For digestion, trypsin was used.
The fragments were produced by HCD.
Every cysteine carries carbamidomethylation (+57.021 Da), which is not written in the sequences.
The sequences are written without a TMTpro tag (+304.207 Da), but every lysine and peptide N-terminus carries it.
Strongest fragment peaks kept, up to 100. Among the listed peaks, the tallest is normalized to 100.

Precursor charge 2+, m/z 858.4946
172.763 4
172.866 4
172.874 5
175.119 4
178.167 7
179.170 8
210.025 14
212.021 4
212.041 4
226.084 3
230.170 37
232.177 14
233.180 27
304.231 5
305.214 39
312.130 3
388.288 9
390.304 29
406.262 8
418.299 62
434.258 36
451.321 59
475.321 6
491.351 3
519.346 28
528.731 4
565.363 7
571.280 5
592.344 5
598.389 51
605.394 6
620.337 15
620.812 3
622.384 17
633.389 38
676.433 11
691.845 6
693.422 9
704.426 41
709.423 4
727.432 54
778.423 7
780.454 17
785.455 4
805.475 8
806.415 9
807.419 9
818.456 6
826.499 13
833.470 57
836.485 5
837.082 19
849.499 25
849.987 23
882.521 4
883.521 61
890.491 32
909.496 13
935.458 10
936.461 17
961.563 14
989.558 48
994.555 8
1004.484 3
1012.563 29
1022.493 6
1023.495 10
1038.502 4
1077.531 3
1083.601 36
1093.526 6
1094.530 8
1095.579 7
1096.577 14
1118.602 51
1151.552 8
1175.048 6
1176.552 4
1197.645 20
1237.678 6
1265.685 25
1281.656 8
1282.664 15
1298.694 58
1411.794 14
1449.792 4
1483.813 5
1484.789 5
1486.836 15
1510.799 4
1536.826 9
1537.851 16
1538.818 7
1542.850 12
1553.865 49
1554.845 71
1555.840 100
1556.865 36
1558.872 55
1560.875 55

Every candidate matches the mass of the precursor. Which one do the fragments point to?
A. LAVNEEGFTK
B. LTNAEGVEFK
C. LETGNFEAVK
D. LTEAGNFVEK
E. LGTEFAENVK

B; LTNAEGVEFK.

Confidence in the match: 99%
Peak annotations: 418.299 b1; 883.521 y5; 451.321 y1; 1298.694 y9; 833.470 b5; 727.432 y3; 1118.602 b8; 598.389 y2; 989.558 b7; 704.426 b4; 305.214 cleaved tag; 633.389 b3; 1083.601 y7; 890.491 b6; 1012.563 y6; 390.304 a1; 519.346 b2; 849.987 precursor-NH3^2+; 1197.645 y8; 961.563 a7; 826.499 y4; 676.433 a4; 994.555 y6-H2O; 805.475 a5; 1281.656 y9-NH3; 605.394 a3; 709.423 y3-H2O; 491.351 a2
Looks chimeric with: EWWESAGNK (2+, m/z 857.96): 565.363 y2; 620.337 b2; 622.384 y3; 693.422 y4; 780.454 y5; 806.415 b3; 909.496 y6; 935.458 b4; 1022.493 b5; 1093.526 b6; 1095.579 y7